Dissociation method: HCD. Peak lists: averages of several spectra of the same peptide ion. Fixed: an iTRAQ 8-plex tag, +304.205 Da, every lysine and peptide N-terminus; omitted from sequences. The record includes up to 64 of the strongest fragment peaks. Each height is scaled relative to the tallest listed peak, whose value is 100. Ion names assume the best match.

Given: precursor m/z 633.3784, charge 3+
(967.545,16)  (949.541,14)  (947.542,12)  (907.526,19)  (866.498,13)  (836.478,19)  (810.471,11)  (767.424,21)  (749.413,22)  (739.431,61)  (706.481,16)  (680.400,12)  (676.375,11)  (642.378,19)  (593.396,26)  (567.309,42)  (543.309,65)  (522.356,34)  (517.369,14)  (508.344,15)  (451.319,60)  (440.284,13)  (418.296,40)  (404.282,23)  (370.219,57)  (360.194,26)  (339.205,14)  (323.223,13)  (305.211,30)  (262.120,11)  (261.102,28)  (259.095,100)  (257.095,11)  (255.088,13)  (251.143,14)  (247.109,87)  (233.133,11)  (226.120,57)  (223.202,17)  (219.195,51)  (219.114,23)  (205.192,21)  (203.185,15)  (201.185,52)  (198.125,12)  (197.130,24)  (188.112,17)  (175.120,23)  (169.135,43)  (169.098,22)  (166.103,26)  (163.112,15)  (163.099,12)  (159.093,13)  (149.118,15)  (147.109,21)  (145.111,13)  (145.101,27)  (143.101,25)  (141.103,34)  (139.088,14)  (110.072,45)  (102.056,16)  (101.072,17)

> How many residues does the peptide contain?
12 residues in total.

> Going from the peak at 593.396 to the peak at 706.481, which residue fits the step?
A gap of 113.085 fits leucine or isoleucine (L/I), residue mass 113.084.

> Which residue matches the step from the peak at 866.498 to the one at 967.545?
Difference 101.047, in line with threonine (T) (residue mass 101.048).

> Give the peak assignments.
101.072	Q immonium
305.211	cleaved tag
451.319	y1
522.356	y2
567.309	b2
593.396	y3
680.400	b3
706.481	y4
739.431	a4
749.413	b4-H2O
767.424	b4
866.498	b5
949.541	b6-H2O
967.545	b6

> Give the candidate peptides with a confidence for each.
FDISVTPQLAAK (very high, 99%)

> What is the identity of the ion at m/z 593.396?
mz=593.396; ion=y3; description=the last 3 residues (AAK), charge 1+

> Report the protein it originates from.
3-deoxy-D-manno-octulosonic acid transferase (waaA, P0AC75), residues 209 to 220.

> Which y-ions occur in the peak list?
y1, y2, y3 and y4.